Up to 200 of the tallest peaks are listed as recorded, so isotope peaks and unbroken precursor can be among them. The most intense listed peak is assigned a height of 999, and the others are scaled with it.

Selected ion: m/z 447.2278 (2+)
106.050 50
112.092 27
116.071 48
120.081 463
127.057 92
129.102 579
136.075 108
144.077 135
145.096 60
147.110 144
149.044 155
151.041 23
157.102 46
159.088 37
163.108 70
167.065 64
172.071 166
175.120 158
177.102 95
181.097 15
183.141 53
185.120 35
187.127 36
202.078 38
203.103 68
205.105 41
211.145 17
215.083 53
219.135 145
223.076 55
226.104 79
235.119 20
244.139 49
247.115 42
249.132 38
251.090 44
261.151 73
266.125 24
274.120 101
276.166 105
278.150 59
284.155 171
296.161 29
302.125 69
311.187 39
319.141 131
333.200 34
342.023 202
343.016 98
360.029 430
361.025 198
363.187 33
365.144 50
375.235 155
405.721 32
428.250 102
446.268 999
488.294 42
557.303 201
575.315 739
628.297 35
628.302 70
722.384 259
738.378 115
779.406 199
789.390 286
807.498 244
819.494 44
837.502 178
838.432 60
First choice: NGFEAVTR [firm, 99%]
Precursor error: +0.9 ppm; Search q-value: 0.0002; Observed mass: 892.441 Da; Residues the ladder does not order: E4-A5
Peak annotations: 575.315 is y5; 120.081 is immonium F; 722.384 is y6; 557.303 is y5-H2O; 779.406 is y7; 172.071 is b2; 175.120 is y1; 375.235 is y3; 144.077 is a2; 319.141 is b3; 276.166 is y2

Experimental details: The digesting enzyme was trypsin.